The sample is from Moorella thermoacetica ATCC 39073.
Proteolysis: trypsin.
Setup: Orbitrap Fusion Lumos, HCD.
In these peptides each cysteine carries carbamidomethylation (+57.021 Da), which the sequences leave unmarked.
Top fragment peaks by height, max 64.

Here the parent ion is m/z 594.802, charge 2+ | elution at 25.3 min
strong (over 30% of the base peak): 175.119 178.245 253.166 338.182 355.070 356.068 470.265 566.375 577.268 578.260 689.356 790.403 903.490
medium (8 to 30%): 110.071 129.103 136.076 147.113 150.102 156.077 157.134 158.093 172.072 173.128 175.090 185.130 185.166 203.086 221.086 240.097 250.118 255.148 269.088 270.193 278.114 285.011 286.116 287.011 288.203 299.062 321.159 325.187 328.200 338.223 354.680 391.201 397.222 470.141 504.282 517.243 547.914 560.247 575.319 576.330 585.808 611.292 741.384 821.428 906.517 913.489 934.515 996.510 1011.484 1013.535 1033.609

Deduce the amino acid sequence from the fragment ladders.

The uncharged mass of the precursor at m/z 594.802 (2+) is 1187.589 Da.

The y ions, taken from the C-terminus, build up from water plus a proton (19.018):
y1 175.119: +156.101 = R
y2 288.203: +113.084 = L/I
y4 504.282: +216.079 = perhaps D + T, or E + S (order unknown)
y5 575.319: +71.037 = A
y6 689.356: +114.037 = N
y7 790.403: +101.047 = T
y8 903.490: +113.087 = L/I
Taking the last y ion from MH+ leaves 285.11 = a stretch that the mass alone does not identify

b ladder as read from the N-terminus, with a proton (1.007) as the base:
b2 172.072: +171.065 = perhaps G + N (order unknown)
b3 286.116: +114.044 = N

Together the steps give [gap 171.065]NLTNA[gap 216.079]LR, with each open stretch written as its mass. Each L may be isoleucine.

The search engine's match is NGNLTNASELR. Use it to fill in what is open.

- NG: calculated 171.064, observed 171.065
- SE: calculated 216.075, observed 216.079
Its calculated mass is 1187.589 Da, and the precursor gives 1187.589.

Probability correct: 99%
Fragment matches:
158.093 y1-NH3
172.072 b2
175.119 y1
269.088 b3-NH3
270.193 y2-H2O
286.116 b3
288.203 y2
504.282 y4
575.319 y5
585.808 precursor-H2O++
689.356 y6
790.403 y7
903.490 y8